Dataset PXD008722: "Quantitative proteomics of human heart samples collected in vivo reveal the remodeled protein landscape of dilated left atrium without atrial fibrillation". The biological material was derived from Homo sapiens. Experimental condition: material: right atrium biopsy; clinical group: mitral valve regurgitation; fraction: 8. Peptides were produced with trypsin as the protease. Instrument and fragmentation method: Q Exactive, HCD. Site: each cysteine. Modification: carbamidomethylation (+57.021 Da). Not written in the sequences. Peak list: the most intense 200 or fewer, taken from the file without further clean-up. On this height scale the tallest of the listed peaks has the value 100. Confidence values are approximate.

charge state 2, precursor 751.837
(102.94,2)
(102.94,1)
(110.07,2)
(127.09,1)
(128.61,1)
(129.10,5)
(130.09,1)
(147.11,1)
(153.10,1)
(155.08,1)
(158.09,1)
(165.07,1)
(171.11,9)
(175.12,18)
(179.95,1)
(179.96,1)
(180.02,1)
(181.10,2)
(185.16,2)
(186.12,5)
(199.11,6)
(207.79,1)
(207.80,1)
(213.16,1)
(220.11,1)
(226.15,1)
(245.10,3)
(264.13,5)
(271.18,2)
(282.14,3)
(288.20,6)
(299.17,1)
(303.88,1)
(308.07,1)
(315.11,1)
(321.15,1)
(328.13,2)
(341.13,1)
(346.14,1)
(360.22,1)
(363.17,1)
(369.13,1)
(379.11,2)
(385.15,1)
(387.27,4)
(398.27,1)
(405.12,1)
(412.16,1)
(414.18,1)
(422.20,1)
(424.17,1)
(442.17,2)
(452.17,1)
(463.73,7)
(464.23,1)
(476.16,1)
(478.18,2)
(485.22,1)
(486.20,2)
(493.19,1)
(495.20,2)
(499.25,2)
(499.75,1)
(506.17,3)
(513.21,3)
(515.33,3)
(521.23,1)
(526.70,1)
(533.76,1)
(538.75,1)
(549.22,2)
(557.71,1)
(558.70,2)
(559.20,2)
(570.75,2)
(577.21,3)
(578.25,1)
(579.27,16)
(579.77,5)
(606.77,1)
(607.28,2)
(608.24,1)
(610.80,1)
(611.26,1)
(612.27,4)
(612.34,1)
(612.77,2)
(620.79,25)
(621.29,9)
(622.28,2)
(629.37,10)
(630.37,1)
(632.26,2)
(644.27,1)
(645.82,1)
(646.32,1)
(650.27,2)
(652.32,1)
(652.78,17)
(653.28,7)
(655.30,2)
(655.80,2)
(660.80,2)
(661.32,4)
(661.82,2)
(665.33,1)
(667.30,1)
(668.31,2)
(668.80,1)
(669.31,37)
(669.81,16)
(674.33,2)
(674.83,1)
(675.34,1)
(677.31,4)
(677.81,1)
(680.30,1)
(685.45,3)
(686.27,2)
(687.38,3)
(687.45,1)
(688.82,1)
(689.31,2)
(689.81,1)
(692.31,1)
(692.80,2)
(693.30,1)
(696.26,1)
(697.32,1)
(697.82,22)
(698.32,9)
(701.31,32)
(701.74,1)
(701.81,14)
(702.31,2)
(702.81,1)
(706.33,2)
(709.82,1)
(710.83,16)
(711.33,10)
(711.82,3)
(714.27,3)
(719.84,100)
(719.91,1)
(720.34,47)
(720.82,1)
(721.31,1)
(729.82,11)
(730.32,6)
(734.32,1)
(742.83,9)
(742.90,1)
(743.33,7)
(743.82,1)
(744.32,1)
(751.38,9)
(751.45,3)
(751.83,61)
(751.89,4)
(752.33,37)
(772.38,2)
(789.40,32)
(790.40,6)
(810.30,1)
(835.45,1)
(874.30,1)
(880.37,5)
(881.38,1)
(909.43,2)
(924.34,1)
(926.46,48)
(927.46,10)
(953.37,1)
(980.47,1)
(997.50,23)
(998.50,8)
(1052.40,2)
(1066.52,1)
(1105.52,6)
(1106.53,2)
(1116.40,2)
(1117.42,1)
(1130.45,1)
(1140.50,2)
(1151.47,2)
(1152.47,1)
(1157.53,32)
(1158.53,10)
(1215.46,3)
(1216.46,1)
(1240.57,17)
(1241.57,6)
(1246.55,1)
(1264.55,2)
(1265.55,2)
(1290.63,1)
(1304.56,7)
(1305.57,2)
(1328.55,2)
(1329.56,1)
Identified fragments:
110.07: immonium H
158.09: y1-NH3
171.11: a2
175.12: y1
181.10: b2-H2O
185.16: int(VI-CO)
199.11: b2
213.16: int(VI)
245.10: int(PM[Oxidation])
271.18: y2-NH3
282.14: b3-CH4SO
288.20: y2
308.07: int(M[Oxidation]C)
328.13: b3-H2O
346.14: b3
369.13: int(CAH)
379.11: int(M[Oxidation]CA)
387.27: y3
405.12: int(PM[Oxidation]C)
442.17: b4-CH4SO
463.73: y7²⁺
464.23: y7²⁺ 13C
476.16: int(PM[Oxidation]CA)
478.18: a4
499.25: y8²⁺
499.75: y8²⁺ 13C
506.17: b4
513.21: b5-CH4SO
515.33: y4
549.22: a5
558.70: b9²⁺
559.20: b5-H2O
570.75: y9-NH3²⁺
577.21: b5
579.27: y9²⁺
579.77: y9²⁺ 13C
608.24: b10²⁺
612.34: y5-NH3
620.79: y10-CH4SO²⁺
621.29: y10-CH4SO²⁺ 13C
629.37: y5
630.37: y5 13C
644.27: y10-NH3²⁺
650.27: b6-CH4SO
652.78: y10²⁺
653.28: y10²⁺ 13C
669.31: y11-CH4SO²⁺
669.81: y11-CH4SO²⁺ 13C
686.27: a6
692.80: y11-NH3²⁺
693.30: y11-NH3²⁺ 13C
696.26: b6-H2O
701.31: y11²⁺
701.81: y11²⁺ 13C
702.31: y11²⁺ 13C2
702.81: y11²⁺ 13C3
714.27: b6
719.84: precursor-CH4SO²⁺
720.34: precursor-CH4SO²⁺ 13C
742.83: precursor-H2O²⁺
743.33: precursor-H2O²⁺ 13C
743.82: precursor-H2O²⁺ 13C2
744.32: precursor-H2O²⁺ 13C3
751.83: precursor²⁺
752.33: precursor²⁺ 13C
772.38: y6-NH3
789.40: y6
790.40: y6 13C
810.30: b7-CH4SO
874.30: b7
909.43: y7-NH3
924.34: b8-CH4SO
926.46: y7
927.46: y7 13C
980.47: y8-NH3
997.50: y8
998.50: y8 13C
1052.40: b9-CH4SO
1116.40: b9
1140.50: y9-NH3
1151.47: b10-CH4SO
1152.47: b10-CH4SO 13C
1157.53: y9
1158.53: y9 13C
1215.46: b10
1216.46: b10 13C
1240.57: y10-CH4SO
1241.57: y10-CH4SO 13C
1264.55: b11-CH4SO
1265.55: b11-CH4SO 13C
1304.56: y10
1305.57: y10 13C
1328.55: b11
1329.56: b11 13C
Peptide call: TPM[Oxidation]CAHCNQVIR 99%
Modifications: oxidation on M3
Elemental formula: C59H99N21O19S3
Theoretical neutral mass: 1501.6588 Da
Backbone bonds with an ion: 11 of 11
Protein match: PDZ and LIM domain protein 5 (PDLIM5, Q96HC4)
Location: 417-428
Neutral mass: 1501.659 Da
Residues the ladder does not order: none